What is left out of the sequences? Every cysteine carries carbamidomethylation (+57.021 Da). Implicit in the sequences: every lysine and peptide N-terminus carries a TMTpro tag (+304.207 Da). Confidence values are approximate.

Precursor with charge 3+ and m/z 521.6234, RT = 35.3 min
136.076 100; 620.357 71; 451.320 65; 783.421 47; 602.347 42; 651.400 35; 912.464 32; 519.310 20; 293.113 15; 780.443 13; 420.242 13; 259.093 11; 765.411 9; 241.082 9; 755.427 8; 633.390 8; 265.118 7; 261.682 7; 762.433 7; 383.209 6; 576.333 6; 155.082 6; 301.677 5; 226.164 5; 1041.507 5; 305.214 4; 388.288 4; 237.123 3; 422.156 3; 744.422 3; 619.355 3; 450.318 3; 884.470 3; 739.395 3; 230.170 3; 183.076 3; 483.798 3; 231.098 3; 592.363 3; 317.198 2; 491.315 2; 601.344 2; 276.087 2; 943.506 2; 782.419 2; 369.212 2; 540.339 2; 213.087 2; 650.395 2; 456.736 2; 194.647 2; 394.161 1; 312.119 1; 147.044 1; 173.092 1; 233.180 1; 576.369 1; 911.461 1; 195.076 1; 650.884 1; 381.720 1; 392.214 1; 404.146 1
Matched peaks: 451.320 y1, 226.164 y1^2+, 261.682 y2^2+, 651.400 y3, 780.443 y4, 943.506 y5, 420.242 b1, 519.310 b2, 620.357 b3, 783.421 b4, 912.464 b5, 1041.507 b6, 633.390 y3-18, 317.198 y3-18^2+, 762.433 y4-18, 381.720 y4-18^2+, 602.347 b3-18, 765.411 b4-18, 491.315 a2, 592.363 a3, 755.427 a4, 884.470 a5, 231.098 int. EE-28, 237.123 int. TY-28, 241.082 int. EE-18, 259.093 int. EE, 265.118 int. TY, 293.113 int. YE, 394.161 int. TYE, 404.146 int. YEE-18, 422.156 int. YEE, 136.076 Y immonium, 305.214 intact tag
Candidates:
1. DVTYEEAK (prob. 99%)
PTMs: only the fixed ones; Molecular formula: C57[13C]14H113N11[15N]4O23; Mass error: -0.1 ppm; Cleavages seen: 7 of 7; Protein match: Ras-related protein Rab-14 (Rab14, Q91V41); Species: Mus musculus; Precursor neutral mass: 1561.848 Da; Order not shown by the fragments: none

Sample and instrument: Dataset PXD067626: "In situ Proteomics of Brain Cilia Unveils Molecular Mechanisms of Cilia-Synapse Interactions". The sample derives from Mus musculus. The sample: extract: streptavidin-enriched biotinylated proteins; fraction: fraction 2. enzyme=trypsin. Acquired with HCD fragmentation.